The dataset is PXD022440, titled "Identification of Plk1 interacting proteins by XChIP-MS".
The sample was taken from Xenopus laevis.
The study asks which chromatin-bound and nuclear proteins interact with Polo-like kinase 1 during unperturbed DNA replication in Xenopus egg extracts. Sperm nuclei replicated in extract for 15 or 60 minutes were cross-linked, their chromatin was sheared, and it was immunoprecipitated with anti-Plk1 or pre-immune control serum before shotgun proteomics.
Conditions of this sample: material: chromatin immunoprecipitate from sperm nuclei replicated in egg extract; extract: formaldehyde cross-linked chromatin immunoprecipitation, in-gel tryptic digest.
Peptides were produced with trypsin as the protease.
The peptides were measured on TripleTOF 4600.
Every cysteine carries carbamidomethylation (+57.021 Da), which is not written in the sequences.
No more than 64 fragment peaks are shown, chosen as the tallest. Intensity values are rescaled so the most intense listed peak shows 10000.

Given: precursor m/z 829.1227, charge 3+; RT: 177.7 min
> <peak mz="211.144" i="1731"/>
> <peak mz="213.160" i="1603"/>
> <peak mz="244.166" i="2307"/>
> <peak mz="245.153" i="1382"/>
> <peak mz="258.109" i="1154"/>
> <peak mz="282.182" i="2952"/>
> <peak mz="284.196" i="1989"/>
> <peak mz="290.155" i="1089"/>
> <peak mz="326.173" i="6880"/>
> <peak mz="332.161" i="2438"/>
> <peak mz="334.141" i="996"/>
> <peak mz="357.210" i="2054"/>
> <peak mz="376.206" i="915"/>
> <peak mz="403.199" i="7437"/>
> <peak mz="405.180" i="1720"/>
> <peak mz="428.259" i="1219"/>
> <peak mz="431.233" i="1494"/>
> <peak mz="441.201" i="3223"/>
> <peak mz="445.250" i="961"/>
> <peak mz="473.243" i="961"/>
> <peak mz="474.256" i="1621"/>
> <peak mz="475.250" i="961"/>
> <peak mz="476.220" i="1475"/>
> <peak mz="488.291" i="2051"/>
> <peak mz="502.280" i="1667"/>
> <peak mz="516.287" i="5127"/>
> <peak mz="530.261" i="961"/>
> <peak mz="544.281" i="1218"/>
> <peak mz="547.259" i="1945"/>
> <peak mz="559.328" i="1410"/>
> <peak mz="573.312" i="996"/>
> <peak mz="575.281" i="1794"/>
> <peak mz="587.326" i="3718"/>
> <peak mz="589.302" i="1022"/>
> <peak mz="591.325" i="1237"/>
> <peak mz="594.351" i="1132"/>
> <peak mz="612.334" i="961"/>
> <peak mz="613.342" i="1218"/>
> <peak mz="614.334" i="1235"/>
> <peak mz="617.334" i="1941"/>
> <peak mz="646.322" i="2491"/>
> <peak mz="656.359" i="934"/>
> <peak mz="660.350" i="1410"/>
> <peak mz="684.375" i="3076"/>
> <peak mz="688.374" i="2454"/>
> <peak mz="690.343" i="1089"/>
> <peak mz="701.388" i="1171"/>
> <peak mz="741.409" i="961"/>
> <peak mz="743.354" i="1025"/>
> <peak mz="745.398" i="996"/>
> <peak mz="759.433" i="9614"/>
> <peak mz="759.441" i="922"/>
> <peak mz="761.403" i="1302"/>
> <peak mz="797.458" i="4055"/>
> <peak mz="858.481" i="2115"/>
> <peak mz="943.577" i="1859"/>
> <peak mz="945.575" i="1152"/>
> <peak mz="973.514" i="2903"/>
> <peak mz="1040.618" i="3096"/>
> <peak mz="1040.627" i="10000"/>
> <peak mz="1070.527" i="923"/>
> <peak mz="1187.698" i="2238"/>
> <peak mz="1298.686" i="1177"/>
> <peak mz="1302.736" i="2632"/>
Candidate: IVAFADAAVDPIDFPIAPAYAIPK (good, 90%)
Modifications: none; Formula: C120H181N25O32; Error: +6.4 ppm; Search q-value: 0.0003
Ions assigned: 213.160 [b2], 244.166 [y2], 284.196 [b3], 594.351 [y11^2+], 617.334 [b6], 688.374 [b7], 741.409 [b8-H2O], 759.441 [y7], 858.481 [b9], 943.577 [y9], 973.514 [b10], 1040.618 [y10], 1187.698 [y11], 1298.686 [b13], 1302.736 [y12]